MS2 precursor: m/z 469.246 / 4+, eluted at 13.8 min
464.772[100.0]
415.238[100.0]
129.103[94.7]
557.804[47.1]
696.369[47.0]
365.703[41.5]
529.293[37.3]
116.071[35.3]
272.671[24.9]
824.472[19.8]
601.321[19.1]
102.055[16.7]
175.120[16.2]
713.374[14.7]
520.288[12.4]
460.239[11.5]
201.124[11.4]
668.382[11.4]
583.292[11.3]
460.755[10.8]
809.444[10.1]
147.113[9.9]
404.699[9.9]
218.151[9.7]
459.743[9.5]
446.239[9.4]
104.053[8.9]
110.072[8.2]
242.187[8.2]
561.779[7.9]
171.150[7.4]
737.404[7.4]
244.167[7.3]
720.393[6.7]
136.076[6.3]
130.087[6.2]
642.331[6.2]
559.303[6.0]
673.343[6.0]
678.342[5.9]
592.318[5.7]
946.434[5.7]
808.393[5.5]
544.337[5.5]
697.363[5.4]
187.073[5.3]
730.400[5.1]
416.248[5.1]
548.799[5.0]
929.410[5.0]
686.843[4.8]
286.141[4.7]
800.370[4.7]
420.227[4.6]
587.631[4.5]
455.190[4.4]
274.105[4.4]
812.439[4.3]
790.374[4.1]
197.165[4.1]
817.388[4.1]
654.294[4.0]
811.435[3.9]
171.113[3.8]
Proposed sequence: LKEMGNSGEVVADNVRR - 99%
Monoisotopic mass: 1872.9476 Da; Precursor neutral mass: 1872.955 Da; Order not shown by the fragments: E3-N6, A12-D13, N14-R16
Peak labels: E immonium 102.06, M immonium 104.05, int. VA 171.11, y1 175.12, int. GE 187.07, b2 242.19, y4^2 272.67, int. SGE 274.11, int. GEV 286.14, y6^2 365.70, y7^2 415.24, y8^2 464.77, y9-H2O^2 520.29, y9^2 529.29, y4 544.34, y10-H2O^2 548.80, y10^2 557.80, y16^3 587.63, y11-H2O^2 592.32, y11^2 601.32, y5-NH3 642.33, b6 673.34, y13-NH3^2 678.34, y6-NH3 713.37, y6 730.40, b8-NH3 800.37, y7-NH3 812.44, b8 817.39, b9-NH3 929.41, b9 946.43

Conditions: Organisms in this study: Nitratidesulfovibrio vulgaris str. Hildenborough and Methanococcus maripaludis S2. The sample: material: whole cells; medium: CCMA medium, anaerobic, 37 °C; time: stationary phase. Proteolysis: trypsin. Acquisition: HCD on Orbitrap Exploris 480.